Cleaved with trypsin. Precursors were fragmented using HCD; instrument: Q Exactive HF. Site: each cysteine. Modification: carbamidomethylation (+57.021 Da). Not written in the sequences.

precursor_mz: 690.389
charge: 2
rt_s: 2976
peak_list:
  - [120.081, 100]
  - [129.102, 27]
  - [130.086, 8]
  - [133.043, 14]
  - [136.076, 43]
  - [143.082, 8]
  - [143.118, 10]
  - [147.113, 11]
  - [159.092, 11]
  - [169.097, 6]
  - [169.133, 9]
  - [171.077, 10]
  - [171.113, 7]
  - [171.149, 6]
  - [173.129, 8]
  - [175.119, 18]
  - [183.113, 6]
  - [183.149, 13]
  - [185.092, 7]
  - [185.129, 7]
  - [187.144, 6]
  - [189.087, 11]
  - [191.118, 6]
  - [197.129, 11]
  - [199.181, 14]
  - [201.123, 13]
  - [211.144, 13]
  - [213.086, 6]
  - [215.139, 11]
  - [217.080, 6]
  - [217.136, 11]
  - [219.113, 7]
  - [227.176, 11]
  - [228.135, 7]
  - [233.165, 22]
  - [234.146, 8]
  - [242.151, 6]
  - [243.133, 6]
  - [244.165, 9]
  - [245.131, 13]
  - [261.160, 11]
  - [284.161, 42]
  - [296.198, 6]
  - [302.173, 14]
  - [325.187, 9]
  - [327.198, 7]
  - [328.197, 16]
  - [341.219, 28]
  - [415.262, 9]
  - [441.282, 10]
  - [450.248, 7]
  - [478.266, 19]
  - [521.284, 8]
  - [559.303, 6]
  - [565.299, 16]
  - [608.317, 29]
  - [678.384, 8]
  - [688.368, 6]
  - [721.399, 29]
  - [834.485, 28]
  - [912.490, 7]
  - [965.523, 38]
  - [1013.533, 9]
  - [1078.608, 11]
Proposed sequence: STLIMLISAFAGR, 99%
Mods: none | Chemical formula: C62H106N16O17S | Share of listed intensity explained: 38% | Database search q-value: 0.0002 | Neutral mass: 1378.763 Da | Stretches of unproven order: S1-T2, F10-G12
Fragment matches:
- 120.081: immonium F
- 171.077: b2-H2O
- 175.119: y1
- 189.087: b2
- 284.161: b3-H2O
- 302.173: b3
- 450.248: y4
- 521.284: y5
- 608.317: y6
- 721.399: y7
- 834.485: y8
- 965.523: y9
- 1078.608: y10